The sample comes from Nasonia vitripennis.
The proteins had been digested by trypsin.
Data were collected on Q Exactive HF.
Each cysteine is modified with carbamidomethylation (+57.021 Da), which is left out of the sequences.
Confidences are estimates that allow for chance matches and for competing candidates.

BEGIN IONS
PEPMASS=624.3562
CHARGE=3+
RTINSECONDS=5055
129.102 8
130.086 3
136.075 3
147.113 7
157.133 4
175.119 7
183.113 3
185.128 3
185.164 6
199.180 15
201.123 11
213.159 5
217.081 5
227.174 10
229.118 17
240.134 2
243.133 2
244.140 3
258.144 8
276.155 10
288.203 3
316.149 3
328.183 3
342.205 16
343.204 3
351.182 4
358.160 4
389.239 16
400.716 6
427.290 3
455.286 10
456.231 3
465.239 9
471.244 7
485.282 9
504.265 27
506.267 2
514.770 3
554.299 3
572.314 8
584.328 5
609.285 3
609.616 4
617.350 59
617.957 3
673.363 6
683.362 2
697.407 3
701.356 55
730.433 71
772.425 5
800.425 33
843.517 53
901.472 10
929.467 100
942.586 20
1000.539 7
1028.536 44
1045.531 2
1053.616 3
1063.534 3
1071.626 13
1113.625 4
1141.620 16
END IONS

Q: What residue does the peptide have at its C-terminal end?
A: Lysine, i.e. K.

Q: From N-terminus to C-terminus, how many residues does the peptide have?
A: Residues: 16.

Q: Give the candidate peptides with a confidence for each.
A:
#1 SRLQSEVEVLIIDLEK: 0.99

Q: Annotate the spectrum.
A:
| m/z | ion |
|---|---|
| 147.113 | y1 |
| 276.155 | y2 |
| 389.239 | y3 |
| 504.265 | y4 |
| 617.350 | y5 |
| 730.433 | y6 |
| 843.517 | y7 |
| 942.586 | y8 |
| 1071.626 | y9 |
| 244.140 | b2 |
| 485.282 | b4 |
| 572.314 | b5 |
| 701.356 | b6 |
| 351.182 | b6^2+ |
| 800.425 | b7 |
| 400.716 | b7^2+ |
| 929.467 | b8 |
| 465.239 | b8^2+ |
| 1028.536 | b9 |
| 514.770 | b9^2+ |
| 1141.620 | b10 |
| 129.102 | y1-H2O |
| 130.086 | y1-NH3 |
| 258.144 | y2-H2O |
| 1053.616 | y9-H2O |
| 554.299 | b5-H2O |
| 456.231 | b8-H2O^2+ |
| 673.363 | a6 |
| 772.425 | a7 |
| 901.472 | a8 |
| 1000.539 | a9 |
| 1113.625 | a10 |
| 185.164 | internal-VL-CO |
| 199.180 | internal-LI-CO |
| 201.123 | internal-EV-CO |
| 213.159 | internal-VL |
| 217.081 | internal-SE |
| 227.174 | internal-LI |
| 229.118 | internal-EV |
| 243.133 | internal-LE |
| 316.149 | internal-SEV |
| 358.160 | internal-EVE |
| 455.286 | internal-EVLI |
| 471.244 | internal-IDLE |

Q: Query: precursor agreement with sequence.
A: Referenced to the computed m/z of 624.3543, the error is +3.0 ppm.